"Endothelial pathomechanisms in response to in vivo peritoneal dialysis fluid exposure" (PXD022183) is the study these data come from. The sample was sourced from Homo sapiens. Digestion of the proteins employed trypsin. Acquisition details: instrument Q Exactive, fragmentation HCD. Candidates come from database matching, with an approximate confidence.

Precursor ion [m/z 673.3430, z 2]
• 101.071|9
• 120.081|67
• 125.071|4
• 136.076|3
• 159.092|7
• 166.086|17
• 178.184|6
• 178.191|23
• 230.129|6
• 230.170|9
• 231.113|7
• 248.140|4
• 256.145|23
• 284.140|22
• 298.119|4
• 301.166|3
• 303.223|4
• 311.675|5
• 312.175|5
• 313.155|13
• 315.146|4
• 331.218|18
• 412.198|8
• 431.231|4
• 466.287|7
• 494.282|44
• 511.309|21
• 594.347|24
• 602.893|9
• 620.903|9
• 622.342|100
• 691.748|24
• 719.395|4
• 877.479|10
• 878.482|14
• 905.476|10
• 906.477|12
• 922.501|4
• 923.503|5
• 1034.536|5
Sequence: (tmt)-TYQPWQFF
Confidence in the match: very strong, 99%
PTMs: a TMT 6/10/11-plex tag on the N-terminus
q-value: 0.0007
Protein's organism: Homo sapiens
Observed mass: 1344.671 Da
Termini: one end was not made by the enzyme
Stretches of unproven order: none
Peak annotations: 101.071 (Q immonium) | 120.081 (F immonium) | 136.076 (Y immonium) | 159.092 (W immonium) | 166.086 (y1) | 230.170 (cleaved tag) | 256.145 (internal PW-CO) | 284.140 (internal PW) | 303.223 (a1) | 313.155 (y2) | 315.146 (internal WQ) | 331.218 (b1) | 412.198 (internal QPW) | 466.287 (a2) | 494.282 (b2) | 594.347 (a3) | 622.342 (b3) | 719.395 (b4) | 877.479 (a5) | 905.476 (b5)